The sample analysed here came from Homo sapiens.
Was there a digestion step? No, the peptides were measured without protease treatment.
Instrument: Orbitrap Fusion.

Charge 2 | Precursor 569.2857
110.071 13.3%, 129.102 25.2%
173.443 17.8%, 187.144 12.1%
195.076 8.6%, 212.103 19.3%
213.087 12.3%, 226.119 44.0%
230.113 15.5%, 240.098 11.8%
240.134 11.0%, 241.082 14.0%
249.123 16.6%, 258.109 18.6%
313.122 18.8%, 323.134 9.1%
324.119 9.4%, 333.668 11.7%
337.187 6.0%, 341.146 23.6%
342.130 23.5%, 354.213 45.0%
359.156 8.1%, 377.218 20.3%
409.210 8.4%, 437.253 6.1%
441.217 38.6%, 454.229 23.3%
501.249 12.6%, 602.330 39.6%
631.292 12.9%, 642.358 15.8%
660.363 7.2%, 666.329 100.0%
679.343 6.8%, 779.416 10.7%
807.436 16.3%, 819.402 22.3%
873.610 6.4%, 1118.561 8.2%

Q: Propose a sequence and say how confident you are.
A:
#1 QETLPQKM[Oxidation]F 99%

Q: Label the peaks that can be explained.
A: 666.329 is y5 | 354.213 is internal PQK | 226.119 is internal PQ | 602.330 is y5-CH4SO | 441.217 is y3 | 341.146 is b3-H2O | 342.130 is b3-NH3 | 454.229 is b4-H2O | 377.218 is y3-CH4SO | 313.122 is y2 | 258.109 is b2 | 249.123 is y2-CH4SO | 807.436 is b7-H2O | 230.113 is a2 | 241.082 is b2-NH3 | 501.249 is internal PQKM[Oxidation] | 240.098 is b2-H2O | 333.668 is y5++ | 779.416 is y6 | 359.156 is b3 | 679.343 is b6-H2O

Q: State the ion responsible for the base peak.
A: m/z 666.329 is y5: the last 5 residues (PQKMF), charge 1+.

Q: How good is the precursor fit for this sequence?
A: The deviation from the calculated m/z of 569.2841 is +2.9 ppm.

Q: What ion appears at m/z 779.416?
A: m/z 779.416 is labelled y6, which refers to the last 6 residues (LPQKMF), charge 1+.

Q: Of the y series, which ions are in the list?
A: y2, y3, y5 and y6.